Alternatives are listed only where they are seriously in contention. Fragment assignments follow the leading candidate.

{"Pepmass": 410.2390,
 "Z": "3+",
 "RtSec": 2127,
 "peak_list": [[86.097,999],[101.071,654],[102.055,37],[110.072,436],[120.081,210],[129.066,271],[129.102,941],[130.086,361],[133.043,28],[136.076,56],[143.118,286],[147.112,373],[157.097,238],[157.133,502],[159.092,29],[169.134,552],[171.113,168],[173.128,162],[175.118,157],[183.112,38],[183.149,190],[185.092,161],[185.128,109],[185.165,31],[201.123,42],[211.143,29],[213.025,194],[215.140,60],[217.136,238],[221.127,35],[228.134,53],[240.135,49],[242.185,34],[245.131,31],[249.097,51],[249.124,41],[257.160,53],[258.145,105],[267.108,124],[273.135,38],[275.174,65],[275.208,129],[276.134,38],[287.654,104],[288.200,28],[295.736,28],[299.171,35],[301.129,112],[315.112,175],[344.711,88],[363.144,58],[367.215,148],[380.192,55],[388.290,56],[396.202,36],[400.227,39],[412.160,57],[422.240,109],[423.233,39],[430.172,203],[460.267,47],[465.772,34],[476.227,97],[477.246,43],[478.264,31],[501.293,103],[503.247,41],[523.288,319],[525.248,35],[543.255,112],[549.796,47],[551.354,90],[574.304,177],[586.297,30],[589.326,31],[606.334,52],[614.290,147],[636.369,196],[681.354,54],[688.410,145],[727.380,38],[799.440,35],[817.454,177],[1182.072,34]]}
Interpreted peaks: [(86.097, "imm. L/I"), (101.071, "a2+"), (102.055, "imm. E"), (110.072, "imm. H"), (129.066, "b2+"), (129.102, "y1-H2O+"), (130.086, "y1-NH3+"), (136.076, "imm. Y"), (147.112, "y1+"), (228.134, "b3+"), (275.208, "y2+"), (299.171, "b4+"), (344.711, "y5++"), (380.192, "int(IEH)"), (388.290, "y3+"), (400.227, "y6-H2O++"), (412.160, "int(EHY-H2O)"), (430.172, "int(EHY)"), (465.772, "y7++"), (501.293, "y8++"), (523.288, "b6-H2O+"), (543.255, "int(IEHY)"), (551.354, "y4+"), (688.410, "y5+"), (799.440, "y6-H2O+"), (817.454, "y6+")]
Top hit: GAVAIEHYLKK [near certain]
Mods: none
Intensity explained: 49%
Backbone bonds with an ion: 9 of 10
Source protein: Arginine kinase (DPMN_086967, A0A9D4KTA2)
Location: 283-293

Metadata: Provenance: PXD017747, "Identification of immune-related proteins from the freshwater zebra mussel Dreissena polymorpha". Material from Dreissena polymorpha was analysed. Digestion: trypsin. Acquisition instrument: Q Exactive HF.